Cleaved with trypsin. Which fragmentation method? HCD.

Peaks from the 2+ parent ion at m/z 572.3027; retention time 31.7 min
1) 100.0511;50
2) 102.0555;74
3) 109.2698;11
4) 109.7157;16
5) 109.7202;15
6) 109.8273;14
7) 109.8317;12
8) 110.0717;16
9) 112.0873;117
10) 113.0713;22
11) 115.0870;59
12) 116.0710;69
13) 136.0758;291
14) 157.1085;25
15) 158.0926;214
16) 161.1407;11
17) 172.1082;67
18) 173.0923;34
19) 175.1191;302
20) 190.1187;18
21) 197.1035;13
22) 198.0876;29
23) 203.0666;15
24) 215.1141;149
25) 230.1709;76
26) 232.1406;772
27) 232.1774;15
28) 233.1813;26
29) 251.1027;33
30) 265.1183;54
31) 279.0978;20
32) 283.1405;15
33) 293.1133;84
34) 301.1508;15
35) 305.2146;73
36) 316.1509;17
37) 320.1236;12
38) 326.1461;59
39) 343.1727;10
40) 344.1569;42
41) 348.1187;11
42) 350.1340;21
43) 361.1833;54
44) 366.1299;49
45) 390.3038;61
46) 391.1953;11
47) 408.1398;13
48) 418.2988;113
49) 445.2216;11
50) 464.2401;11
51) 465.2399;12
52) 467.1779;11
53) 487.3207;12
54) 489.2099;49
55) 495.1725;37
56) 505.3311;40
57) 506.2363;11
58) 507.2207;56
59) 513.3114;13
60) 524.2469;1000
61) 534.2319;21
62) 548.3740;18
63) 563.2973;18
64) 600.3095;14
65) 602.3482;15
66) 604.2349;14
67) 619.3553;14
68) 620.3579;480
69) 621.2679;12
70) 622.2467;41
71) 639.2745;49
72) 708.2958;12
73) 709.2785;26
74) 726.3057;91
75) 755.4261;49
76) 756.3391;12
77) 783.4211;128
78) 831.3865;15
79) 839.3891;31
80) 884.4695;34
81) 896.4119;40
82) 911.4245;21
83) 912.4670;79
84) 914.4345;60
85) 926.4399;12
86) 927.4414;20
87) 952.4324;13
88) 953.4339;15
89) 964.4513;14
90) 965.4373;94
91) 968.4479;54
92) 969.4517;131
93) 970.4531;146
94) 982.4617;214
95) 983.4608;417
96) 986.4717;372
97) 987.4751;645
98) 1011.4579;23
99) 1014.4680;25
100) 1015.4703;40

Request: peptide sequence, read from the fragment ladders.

Precursor m/z 572.3027 at 2+ works out to 1142.591 Da neutral mass.

Stepping through the y ions from the C-terminus, beginning from water plus a proton (19.018):
y1 175.1191: +156.1013 = R
y2 232.1406: +57.0215 = G
y3 361.1833: +129.0427 = E
y4 524.2469: +163.0636 = Y
y5 639.2745: +115.0276 = D
y6 726.3057: +87.0312 = S
End of the y ladder to MH+: 417.29 = L/I with the terminal +304.21

The b series goes from the N-terminus, and its starting value is a proton (1.007):
b1 418.2988: +417.2915 = L/I with the terminal +304.21
b2 505.3311: +87.0323 = S
b3 620.3579: +115.0268 = D
b4 783.4211: +163.0632 = Y
b5 912.4670: +129.0459 = E
The whole peptide (MH+ - H2O) lies 213.12 above the last b ion, matching a gap that fits G + R, or N + V (order open)

For the matched peptide, [TMTpro]-LSDYEGR, the calculated mass is 1142.589 Da. Caveat: nothing in these steps tells L from I.

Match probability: 99%
Fragment assignments: 102.0555 -> imm(E); 112.0873 -> imm(R-17); 136.0758 -> imm(Y); 157.1085 -> y1-18; 158.0926 -> y1-17; 175.1191 -> y1; 203.0666 -> internal SD; 215.1141 -> y2-17; 232.1406 -> y2; 251.1027 -> internal DY-28; 265.1183 -> internal YE-28; 279.0978 -> internal DY; 293.1133 -> internal YE; 305.2146 -> whole tag; 343.1727 -> y3-18; 344.1569 -> y3-17; 348.1187 -> internal SDY-18; 350.1340 -> internal YEG; 361.1833 -> y3; 366.1299 -> internal SDY; 390.3038 -> a1; 408.1398 -> internal DYE; 418.2988 -> b1; 487.3207 -> b2-18; 495.1725 -> internal SDYE; 505.3311 -> b2; 506.2363 -> y4-18; 507.2207 -> y4-17; 524.2469 -> y4; 563.2973 -> parent-18^2; 602.3482 -> b3-18; 620.3579 -> b3; 621.2679 -> y5-18; 622.2467 -> y5-17; 639.2745 -> y5; 708.2958 -> y6-18; 709.2785 -> y6-17; 726.3057 -> y6; 755.4261 -> a4; 783.4211 -> b4; 884.4695 -> a5; 912.4670 -> b5